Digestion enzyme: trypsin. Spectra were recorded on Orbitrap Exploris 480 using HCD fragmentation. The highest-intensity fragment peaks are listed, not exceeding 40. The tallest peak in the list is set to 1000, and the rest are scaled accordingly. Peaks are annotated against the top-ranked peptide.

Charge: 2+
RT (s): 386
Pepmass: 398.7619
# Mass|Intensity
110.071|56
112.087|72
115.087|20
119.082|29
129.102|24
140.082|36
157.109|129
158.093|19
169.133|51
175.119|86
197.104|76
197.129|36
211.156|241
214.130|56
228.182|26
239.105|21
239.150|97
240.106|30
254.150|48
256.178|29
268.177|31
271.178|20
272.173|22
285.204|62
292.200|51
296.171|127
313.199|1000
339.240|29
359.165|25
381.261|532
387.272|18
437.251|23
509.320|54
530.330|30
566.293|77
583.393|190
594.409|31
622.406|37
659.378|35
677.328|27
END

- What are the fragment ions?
  175.12 y1, 387.27 y3, 583.39 y5, 292.20 y5^2, 214.13 b2, 509.32 b5, 622.41 b6, 157.11 y1-H2O, 158.09 y1-NH3, 271.18 y2-NH3, 197.10 b2-NH3, 594.41 a6, 112.09 imm. R-NH3

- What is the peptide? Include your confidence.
  1) GRPVVIR 90%

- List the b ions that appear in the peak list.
  b2, b5 and b6.

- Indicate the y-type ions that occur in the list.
  y1, y3 and y5.